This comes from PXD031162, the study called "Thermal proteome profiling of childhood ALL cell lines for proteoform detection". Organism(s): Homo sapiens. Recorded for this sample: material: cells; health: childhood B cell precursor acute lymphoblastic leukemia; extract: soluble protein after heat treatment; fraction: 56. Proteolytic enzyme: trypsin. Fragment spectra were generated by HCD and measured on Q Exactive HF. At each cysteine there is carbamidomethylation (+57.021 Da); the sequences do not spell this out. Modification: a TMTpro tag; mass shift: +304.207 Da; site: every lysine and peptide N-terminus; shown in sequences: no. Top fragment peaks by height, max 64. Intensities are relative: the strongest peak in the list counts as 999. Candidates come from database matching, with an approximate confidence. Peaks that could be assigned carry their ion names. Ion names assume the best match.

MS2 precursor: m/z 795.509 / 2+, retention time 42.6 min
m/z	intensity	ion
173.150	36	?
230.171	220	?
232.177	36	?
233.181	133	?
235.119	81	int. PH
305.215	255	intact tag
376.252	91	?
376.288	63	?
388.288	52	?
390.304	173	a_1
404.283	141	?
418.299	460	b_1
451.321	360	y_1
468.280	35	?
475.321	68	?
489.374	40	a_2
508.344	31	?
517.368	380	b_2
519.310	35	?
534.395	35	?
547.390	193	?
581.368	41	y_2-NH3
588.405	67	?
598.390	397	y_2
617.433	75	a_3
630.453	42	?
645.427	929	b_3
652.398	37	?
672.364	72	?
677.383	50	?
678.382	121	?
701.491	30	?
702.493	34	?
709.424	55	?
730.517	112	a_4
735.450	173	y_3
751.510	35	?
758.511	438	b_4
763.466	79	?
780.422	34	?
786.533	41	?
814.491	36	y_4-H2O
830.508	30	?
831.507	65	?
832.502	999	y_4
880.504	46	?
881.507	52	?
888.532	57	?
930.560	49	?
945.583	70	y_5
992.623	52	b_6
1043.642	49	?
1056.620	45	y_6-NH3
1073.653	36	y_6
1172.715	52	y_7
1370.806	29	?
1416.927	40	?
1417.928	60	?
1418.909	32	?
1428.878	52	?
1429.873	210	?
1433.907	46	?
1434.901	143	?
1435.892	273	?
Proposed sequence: LVQIPHFK
Certainty: confident, 99%
Monoisotopic mass: 1588.9950 Da; Explained intensity: 63%; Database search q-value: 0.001; Species: Homo sapiens; Neutral mass: 1589.003 Da; Residues the ladder does not order: none